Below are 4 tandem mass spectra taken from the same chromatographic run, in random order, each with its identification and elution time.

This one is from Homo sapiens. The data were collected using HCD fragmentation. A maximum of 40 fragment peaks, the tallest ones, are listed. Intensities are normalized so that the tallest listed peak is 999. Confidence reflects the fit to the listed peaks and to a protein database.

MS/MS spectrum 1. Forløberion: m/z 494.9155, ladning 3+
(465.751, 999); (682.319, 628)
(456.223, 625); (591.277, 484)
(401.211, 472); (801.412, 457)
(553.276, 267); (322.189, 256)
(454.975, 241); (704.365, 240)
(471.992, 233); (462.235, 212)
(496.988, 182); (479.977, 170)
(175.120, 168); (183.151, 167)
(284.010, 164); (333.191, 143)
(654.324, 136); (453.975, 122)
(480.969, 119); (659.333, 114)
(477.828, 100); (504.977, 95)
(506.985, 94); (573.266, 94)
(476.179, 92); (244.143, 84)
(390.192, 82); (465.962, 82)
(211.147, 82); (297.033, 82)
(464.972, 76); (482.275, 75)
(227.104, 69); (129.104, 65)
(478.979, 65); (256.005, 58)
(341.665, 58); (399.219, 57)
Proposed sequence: SRPDPEPLEEGTR
Confidence: near certain, 99%
Could also be: none found
Peak labels:
175.12  y1
183.15  int(PL-28)
211.15  int(PL)
227.10  int(PE)
244.14  b2
333.19  y3
341.67  b6^2+
390.19  b7^2+
401.21  y7^2+
456.22  b4
462.24  y4
553.28  b5
573.27  y5-18
591.28  y5
654.32  a6
682.32  b6
704.37  y6
801.41  y7
RT: 26.4 min

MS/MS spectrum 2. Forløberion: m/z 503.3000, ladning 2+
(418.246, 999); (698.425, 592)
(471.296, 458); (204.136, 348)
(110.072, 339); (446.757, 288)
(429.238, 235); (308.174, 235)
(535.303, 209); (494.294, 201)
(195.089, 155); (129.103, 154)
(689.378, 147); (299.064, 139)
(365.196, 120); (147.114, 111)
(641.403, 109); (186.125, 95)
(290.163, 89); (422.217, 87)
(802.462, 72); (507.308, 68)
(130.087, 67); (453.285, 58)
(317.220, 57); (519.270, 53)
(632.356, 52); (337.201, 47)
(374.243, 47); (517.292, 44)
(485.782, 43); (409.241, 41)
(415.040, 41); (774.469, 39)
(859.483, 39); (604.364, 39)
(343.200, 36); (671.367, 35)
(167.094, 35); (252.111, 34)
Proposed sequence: LGHGGLPGLGK
Confidence: near certain, 99%
Could also be: none found
Peak labels:
110.07  imm H
129.10  y1-18
130.09  y1-17
147.11  y1
167.09  int(GH-28)
186.13  y2-18
195.09  int(GH)
204.14  y2
252.11  int(GHG)
290.16  b3-18
308.17  b3
317.22  y3
337.20  a4
365.20  b4
374.24  y4
418.25  y9^2+
422.22  b5
446.76  y10^2+
471.30  y5
494.29  precursor-18^2+
507.31  a6
517.29  b6-18
535.30  b6
604.36  a7
632.36  b7
641.40  y7
671.37  b8-18
689.38  b8
698.43  y8
774.47  a9
802.46  b9
859.48  b10
RT: 35.2 min

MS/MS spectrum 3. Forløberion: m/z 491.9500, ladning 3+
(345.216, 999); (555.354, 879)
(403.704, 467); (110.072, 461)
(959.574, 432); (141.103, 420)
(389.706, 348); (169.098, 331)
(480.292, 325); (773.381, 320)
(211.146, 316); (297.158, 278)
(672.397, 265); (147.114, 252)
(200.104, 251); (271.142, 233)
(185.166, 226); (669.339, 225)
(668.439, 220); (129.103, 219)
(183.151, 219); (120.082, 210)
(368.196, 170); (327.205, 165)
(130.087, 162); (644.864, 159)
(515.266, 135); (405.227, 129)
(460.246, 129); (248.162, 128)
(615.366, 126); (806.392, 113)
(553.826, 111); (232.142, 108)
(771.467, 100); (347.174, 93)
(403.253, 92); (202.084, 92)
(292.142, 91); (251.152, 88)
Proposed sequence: PAQAFPGHLPLPTK
Confidence: near certain, 99%
Could also be: none found
Peak labels:
110.07  imm H
120.08  imm F
129.10  y1-18
130.09  y1-17
141.10  a2
147.11  y1
169.10  b2
183.15  int(LP-28)
200.10  int(AQ)
211.15  int(LP)
248.16  y2
251.15  int(HL)
271.14  int(AQA)
292.14  int(PGH)
297.16  b3
327.21  y3-18
345.22  y3
347.17  int(QAF)
368.20  b4
403.25  y7^2+
403.70  b8^2+
405.23  int(PGHL)
460.25  b9^2+
480.29  y9^2+
515.27  b5
553.83  y10^2+
555.35  y5
615.37  int(PGHLPL)
644.86  y12-17^2+
668.44  y6
669.34  b7
959.57  y9
RT: 42.2 min

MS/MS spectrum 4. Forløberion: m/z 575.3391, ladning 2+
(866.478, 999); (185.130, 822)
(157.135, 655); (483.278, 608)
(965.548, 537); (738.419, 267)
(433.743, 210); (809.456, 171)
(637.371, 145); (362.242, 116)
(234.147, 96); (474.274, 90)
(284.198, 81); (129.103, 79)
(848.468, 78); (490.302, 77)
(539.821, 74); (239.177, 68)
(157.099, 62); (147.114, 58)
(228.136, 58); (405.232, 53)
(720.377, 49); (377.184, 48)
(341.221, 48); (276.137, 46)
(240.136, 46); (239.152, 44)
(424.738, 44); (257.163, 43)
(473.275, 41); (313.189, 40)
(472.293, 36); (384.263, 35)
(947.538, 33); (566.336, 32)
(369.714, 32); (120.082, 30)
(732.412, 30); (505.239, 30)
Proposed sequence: ALVGATFQKSK
Confidence: near certain, 99%
Could also be: none found
Peak labels:
120.08  imm F
129.10  y1-18
147.11  y1
157.10  int(VG)
157.14  a2
185.13  b2
228.14  int(VGA)
234.15  y2
257.16  int(QK)
276.14  int(FQ)
284.20  b3
341.22  b4
362.24  y3
369.71  y6^2+
377.18  int(TFQ)
405.23  y7^2+
424.74  y8-18^2+
433.74  y8^2+
472.29  y4-18
473.28  y4-17
474.27  y9-18^2+
483.28  y9^2+
490.30  y4
539.82  y10^2+
566.34  precursor-18^2+
637.37  y5
738.42  y6
809.46  y7
848.47  y8-18
866.48  y8
947.54  y9-18
965.55  y9
RT: 38.9 min